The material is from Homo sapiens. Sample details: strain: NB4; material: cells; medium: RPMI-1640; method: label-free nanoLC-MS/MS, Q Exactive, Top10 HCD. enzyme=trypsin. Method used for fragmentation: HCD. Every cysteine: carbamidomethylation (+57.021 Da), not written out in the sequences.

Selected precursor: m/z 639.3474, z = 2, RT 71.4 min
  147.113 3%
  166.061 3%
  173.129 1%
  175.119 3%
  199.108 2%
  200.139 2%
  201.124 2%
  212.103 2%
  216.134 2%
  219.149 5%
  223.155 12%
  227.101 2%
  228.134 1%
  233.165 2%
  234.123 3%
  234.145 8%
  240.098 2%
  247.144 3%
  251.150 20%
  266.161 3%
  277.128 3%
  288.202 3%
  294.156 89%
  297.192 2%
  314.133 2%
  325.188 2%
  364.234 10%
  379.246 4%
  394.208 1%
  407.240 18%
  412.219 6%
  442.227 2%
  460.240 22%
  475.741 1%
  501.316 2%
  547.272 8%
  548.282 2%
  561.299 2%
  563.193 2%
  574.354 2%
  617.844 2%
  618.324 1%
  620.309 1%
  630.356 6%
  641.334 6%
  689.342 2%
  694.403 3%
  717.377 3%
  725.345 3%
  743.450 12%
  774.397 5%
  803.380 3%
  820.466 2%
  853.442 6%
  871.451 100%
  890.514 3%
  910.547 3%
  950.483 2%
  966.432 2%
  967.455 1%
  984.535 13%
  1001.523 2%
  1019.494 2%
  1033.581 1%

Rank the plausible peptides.
(carb)-IHIPGGLSPESK
Estimated probability: 0.99

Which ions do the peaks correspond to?
147.11 -> y1, 173.13 -> int LS-CO, 199.11 -> int PE-CO, 201.12 -> int LS, 212.10 -> int PGG, 216.13 -> y2-H2O, 223.16 -> int HI-CO, 227.10 -> int PE, 228.13 -> int GGL, 234.15 -> y2, 251.15 -> int HI, 266.16 -> a2, 294.16 -> b2, 314.13 -> int SPE, 325.19 -> int IPGG, 379.25 -> a3, 407.24 -> b3, 412.22 -> int PGGLS, 442.23 -> y4-H2O, 460.24 -> y4, 547.27 -> y5, 561.30 -> y11++, 717.38 -> y7, 774.40 -> y8, 853.44 -> y9-H2O, 871.45 -> y9, 984.54 -> y10

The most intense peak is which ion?
mz=871.451; ion=y9; description=the last 9 residues (PGGLSPESK), charge 1+

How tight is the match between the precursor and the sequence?
Against the calculated m/z of 639.3461, the error is +2.1 ppm.

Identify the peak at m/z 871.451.
Ion: y9. m/z: 871.451. Corresponds to the last 9 residues (PGGLSPESK), charge 1+.